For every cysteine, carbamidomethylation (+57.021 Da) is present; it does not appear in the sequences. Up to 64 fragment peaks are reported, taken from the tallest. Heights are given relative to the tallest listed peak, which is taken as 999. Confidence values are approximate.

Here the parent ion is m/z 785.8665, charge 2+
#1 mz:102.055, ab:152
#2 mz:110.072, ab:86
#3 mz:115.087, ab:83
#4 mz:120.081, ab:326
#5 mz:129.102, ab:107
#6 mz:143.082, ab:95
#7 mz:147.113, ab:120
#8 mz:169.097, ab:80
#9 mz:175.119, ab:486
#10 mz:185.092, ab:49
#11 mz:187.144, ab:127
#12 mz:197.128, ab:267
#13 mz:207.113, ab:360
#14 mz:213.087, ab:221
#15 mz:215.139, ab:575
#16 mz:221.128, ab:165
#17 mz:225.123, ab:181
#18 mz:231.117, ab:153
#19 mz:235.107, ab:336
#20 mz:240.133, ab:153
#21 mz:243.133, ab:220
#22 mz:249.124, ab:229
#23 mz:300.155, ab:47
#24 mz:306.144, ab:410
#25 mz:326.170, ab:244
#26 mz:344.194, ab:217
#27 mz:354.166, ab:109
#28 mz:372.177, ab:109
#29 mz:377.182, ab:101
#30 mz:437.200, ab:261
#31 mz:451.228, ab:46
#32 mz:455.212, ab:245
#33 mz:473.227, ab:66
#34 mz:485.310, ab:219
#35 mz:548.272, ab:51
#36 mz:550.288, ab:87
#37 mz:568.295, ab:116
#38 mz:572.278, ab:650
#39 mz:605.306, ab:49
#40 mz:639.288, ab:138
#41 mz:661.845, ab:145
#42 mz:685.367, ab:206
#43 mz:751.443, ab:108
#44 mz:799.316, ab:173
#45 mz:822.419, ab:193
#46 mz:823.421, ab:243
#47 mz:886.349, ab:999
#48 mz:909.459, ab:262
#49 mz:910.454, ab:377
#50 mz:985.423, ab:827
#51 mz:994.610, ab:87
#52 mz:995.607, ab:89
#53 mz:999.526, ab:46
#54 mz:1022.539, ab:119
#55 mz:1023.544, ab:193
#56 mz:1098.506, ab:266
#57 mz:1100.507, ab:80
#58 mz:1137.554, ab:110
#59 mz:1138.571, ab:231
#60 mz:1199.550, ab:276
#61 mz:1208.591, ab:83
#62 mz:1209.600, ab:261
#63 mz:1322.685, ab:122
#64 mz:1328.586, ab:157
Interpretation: ELETLVSCGMFER - near certain, 99%
Mods: only the fixed ones
Chemical formula: C66H107N17O23S2
Calculated mass: 1569.7167 Da
Precursor mass error: +1.1 ppm
Bond coverage: 9 of 12
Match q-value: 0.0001
Neutral mass: 1569.718 Da
Annotated peaks: 175.119 is y1, 451.228 is y3, 639.288 is y5, 799.316 is y6, 886.349 is y7, 985.423 is y8, 1098.506 is y9, 1199.550 is y10, 1328.586 is y11, 243.133 is b2, 372.177 is b3, 473.227 is b4, 685.367 is b6, 225.123 is b2-18, 354.166 is b3-18, 455.212 is b4-18, 568.295 is b5-18, 102.055 is a1, 215.139 is a2, 120.081 is imm(F)

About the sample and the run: Protease: trypsin. Spectra from Q Exactive.